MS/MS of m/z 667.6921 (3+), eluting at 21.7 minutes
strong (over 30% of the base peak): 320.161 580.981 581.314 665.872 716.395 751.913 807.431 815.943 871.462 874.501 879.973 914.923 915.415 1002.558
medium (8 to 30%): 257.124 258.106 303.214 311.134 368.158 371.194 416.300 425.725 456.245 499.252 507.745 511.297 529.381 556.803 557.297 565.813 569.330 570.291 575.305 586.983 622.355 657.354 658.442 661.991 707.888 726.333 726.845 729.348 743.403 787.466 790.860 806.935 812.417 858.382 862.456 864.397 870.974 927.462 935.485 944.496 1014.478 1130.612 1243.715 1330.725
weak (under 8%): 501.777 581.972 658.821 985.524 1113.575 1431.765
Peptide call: LEQQATSLQQSEELLKR (prob. 99%)
Modifications: none
Chemical formula: C84H145N25O31
Calculated monoisotopic mass: 2000.0538 Da
Precursor error: +0.3 ppm
Backbone bonds with an ion: 14 of 16
From protein: histidine kinase (MXAN_0712, Q1DEE3)
Precursor neutral mass: 2000.054 Da
Fragment annotation: QQ internal 257.124; y(2) 303.214; b(3) 371.194; y(3) 416.300; b(4) 499.252; y(8) 2+ 501.777; y(4) 529.381; y(9)-H2O 2+ 556.803; y(9)-NH3 2+ 557.297; y(9) 2+ 565.813; b(5) 570.291; y(15) 3+ 586.983; y(10) 2+ 622.355; y(11)-NH3 2+ 657.354; y(11) 2+ 665.872; y(12)-NH3 2+ 707.888; y(12) 2+ 716.395; y(13)-NH3 2+ 743.403; y(13) 2+ 751.913; y(6) 787.466; y(14)-H2O 2+ 806.935; y(14)-NH3 2+ 807.431; y(14) 2+ 815.943; y(15)-H2O 2+ 870.974; b(8) 871.462; y(7) 874.501; y(15) 2+ 879.973; y(16)-H2O 2+ 935.485; y(16) 2+ 944.496; y(8)-NH3 985.524; y(8) 1002.558; y(9) 1130.612; y(10) 1243.715; y(11) 1330.725; y(12) 1431.765

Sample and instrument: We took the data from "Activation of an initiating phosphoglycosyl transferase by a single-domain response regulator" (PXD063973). The sample analysed here came from Myxococcus xanthus DK 1622. Sample conditions: strain: DK1622 background; material: cells. Peptides were generated by digestion with trypsin. The instrument in this experiment was Orbitrap Exploris 480; ions were fragmented by HCD.